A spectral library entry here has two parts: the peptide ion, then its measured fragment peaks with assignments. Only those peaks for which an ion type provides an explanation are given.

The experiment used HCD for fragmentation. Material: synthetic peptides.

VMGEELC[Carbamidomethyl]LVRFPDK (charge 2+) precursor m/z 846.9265
```text
(129.101, 15.9) [y1-H2O]
(147.112, 30.7) [y1]
(187.070, 11.0) [int(GE)]
(203.121, 53.0) [a2]
(231.115, 33.1) [b2]
(288.138, 13.3) [b3]
(316.113, 14.9) [int(GEE)]
(359.192, 59.8) [y3]
(373.192, 11.3) [int(C[Carbamidomethyl]LV)]
(389.184, 10.2) [a4]
(417.181, 17.4) [b4]
(506.259, 35.3) [y4]
(546.224, 16.8) [b5]
(631.313, 13.0) [a6]
(638.835, 17.3) [y10++]
(659.310, 10.7) [b6]
(662.362, 81.8) [y5]
(716.366, 8.3) [b12++]
(723.372, 8.7) [y12-NH3++]
(731.872, 100.0) [y12++]
(761.434, 41.0) [y6]
(797.394, 77.1) [y13++]
(837.913, 42.5) [p-H2O++]
(838.417, 60.1) [p-NH3++]
(874.516, 33.5) [y7]
(914.412, 9.0) [b8-H2O]
(932.420, 11.4) [b8]
(1031.479, 16.4) [b9]
(1034.547, 77.8) [y8]
(1147.632, 58.2) [y9]
(1187.602, 28.4) [b10]
(1276.673, 32.1) [y10]
(1316.626, 13.6) [b11-H2O]
(1334.670, 41.5) [b11]
(1462.751, 46.5) [y12]
(1546.737, 18.6) [b13]
```
P(correct): 99%

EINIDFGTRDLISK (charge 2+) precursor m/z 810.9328
```text
(120.081, 2.4) [F immonium]
(129.102, 27.9) [y1-H2O]
(130.086, 14.7) [y1-NH3]
(147.113, 21.9) [y1]
(183.113, 5.9) [int(IS-H2O)]
(200.139, 30.3) [int(IN-CO)]
(201.123, 2.4) [int(IS)]
(215.139, 100.0) [a2]
(216.134, 14.5) [y2-H2O]
(217.118, 2.4) [y2-NH3]
(225.123, 30.9) [b2-H2O]
(228.134, 20.5) [int(IN)]
(229.118, 2.6) [int(ID)]
(234.145, 59.4) [y2]
(243.134, 26.0) [b2]
(339.166, 50.6) [b3-H2O]
(343.161, 11.8) [int(NID)]
(347.229, 8.2) [y3]
(357.177, 36.1) [b3]
(430.204, 3.5) [int(GTRD)]
(452.251, 4.1) [b4-H2O]
(460.313, 5.5) [y4]
(462.244, 2.4) [int(FGTR)]
(470.256, 2.1) [b4]
(518.794, 7.5) [y9++]
(567.279, 2.3) [b5-H2O]
(575.340, 2.6) [y5]
(576.306, 3.7) [y10++]
(632.843, 3.1) [y11++]
(689.870, 5.6) [y12++]
(731.441, 3.5) [y6]
(832.487, 3.9) [y7]
(871.506, 2.7) [y8-H2O]
(872.483, 5.2) [y8-NH3]
(889.510, 24.0) [y8]
(1018.565, 5.5) [y9-H2O]
(1019.559, 6.6) [y9-NH3]
(1036.579, 52.9) [y9]
(1133.599, 7.4) [y10-H2O]
(1134.584, 8.2) [y10-NH3]
(1143.545, 7.3) [b10-H2O]
(1151.607, 54.5) [y10]
(1161.560, 20.3) [b10]
(1246.651, 8.6) [a11]
(1256.626, 3.9) [b11-H2O]
(1264.691, 14.3) [y11]
(1274.643, 10.7) [b11]
(1359.727, 12.0) [a12]
(1361.714, 4.9) [y12-NH3]
(1378.732, 18.1) [y12]
(1387.730, 4.3) [b12]
(1446.756, 2.4) [a13]
(1474.750, 2.1) [b13]
```
P(correct): 99%

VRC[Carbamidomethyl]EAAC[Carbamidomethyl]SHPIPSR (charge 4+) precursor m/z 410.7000
```text
(110.071, 45.7) [H immonium]
(112.087, 2.7) [R-NH3 immonium]
(115.087, 4.9) [int(AA-CO)]
(120.081, 3.5) [b2-NH3++]
(133.043, 11.1) [C(cam) immonium]
(143.081, 2.3) [int(AA)]
(158.092, 2.1) [y1-NH3]
(175.119, 16.7) [y1]
(183.149, 9.3) [int(PI-CO)]
(185.091, 1.9) [int(PS)]
(197.103, 8.4) [int(SH-CO)]
(204.080, 1.9) [int(AC[Carbamidomethyl]-CO)]
(207.088, 1.6) [int(SH-H2O)]
(211.143, 2.7) [int(PI)]
(225.098, 9.9) [int(SH)]
(232.074, 1.9) [int(AC[Carbamidomethyl])]
(235.119, 4.2) [int(HP)]
(239.150, 26.8) [b2-NH3]
(245.124, 2.7) [y2-NH3]
(256.177, 13.0) [b2]
(262.086, 4.5) [int(C[Carbamidomethyl]E-CO)]
(262.150, 3.0) [y2]
(273.128, 2.7) [b4++]
(285.174, 2.0) [y5++]
(289.145, 3.4) [int(RC[Carbamidomethyl]-CO)]
(290.080, 2.0) [int(C[Carbamidomethyl]E)]
(317.139, 2.5) [int(RC[Carbamidomethyl])]
(341.192, 3.2) [y3-H2O]
(344.697, 2.2) [y6-H2O++]
(348.205, 1.6) [int(HPI)]
(353.703, 6.7) [y6++]
(359.204, 35.9) [y3]
(367.118, 5.2) [int(C[Carbamidomethyl]SH-H2O)]
(385.129, 3.6) [int(C[Carbamidomethyl]SH)]
(388.212, 6.6) [a3]
(399.181, 2.0) [b3-NH3]
(416.207, 10.4) [b3]
(428.172, 5.7) [int(RC[Carbamidomethyl]E-H2O)]
(446.181, 6.8) [int(RC[Carbamidomethyl]E)]
(456.167, 4.7) [int(AC[Carbamidomethyl]SH)]
(472.287, 6.6) [y4]
(477.234, 4.7) [y8++]
(512.754, 4.5) [y9++]
(517.258, 18.5) [a4]
(545.250, 25.2) [b4]
(548.269, 1.9) [y10++]
(551.335, 3.2) [y5-H2O]
(552.318, 3.1) [y5-NH3]
(569.340, 100.0) [y5]
(588.291, 4.5) [a5]
(616.286, 8.1) [b5]
(687.327, 1.6) [b6]
(706.402, 6.4) [y6]
(793.431, 7.0) [y7]
```
P(correct): 99%